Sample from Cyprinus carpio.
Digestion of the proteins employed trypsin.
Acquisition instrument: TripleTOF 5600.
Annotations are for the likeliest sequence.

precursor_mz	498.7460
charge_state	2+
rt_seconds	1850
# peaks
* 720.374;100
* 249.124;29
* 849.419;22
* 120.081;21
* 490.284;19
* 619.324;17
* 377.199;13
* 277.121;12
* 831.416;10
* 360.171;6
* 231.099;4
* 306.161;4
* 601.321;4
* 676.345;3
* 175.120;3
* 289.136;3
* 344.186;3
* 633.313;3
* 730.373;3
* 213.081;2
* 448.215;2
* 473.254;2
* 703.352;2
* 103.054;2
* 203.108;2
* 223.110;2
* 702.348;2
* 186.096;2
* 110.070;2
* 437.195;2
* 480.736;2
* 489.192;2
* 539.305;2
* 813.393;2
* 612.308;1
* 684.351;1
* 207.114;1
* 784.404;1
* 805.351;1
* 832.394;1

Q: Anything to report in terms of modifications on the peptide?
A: No modification to report.

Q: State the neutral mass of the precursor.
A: Take the m/z, subtract 1.00728, multiply what remains by 2, and you get 995.477 Da.

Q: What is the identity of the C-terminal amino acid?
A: Arginine [R].

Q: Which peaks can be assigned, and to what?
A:
ion	m/z
y1 +R	175.120
y2 +M	306.161
y3 +A	377.199
y4 +L	490.284
y5 +E	619.324
y6 +T	720.374
y7 +E	849.419
b2 +FE	277.121
y2-NH3	289.136
y3-NH3	360.171
y4-NH3	473.254
y5-H2O	601.321
y6-NH3	703.352
y7-H2O	831.416
y7-NH3	832.394
a2	249.124
int ET	231.099
int TEL	344.186
imm F	120.081

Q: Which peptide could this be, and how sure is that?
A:
  FETELAMR, 99%

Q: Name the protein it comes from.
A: Keratin, type I cytoskeletal 47 kDa-like (LOC109084359, A0A9Q9ZTI9), residues 223 to 230; the same sequence is also encoded elsewhere (other genes: 5).

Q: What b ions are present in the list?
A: b2.

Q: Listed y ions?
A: y1, y2, y3, y4, y5, y6 and y7.

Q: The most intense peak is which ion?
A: At m/z 720.374: y6, corresponding to the last 6 residues (TELAMR), charge 1+.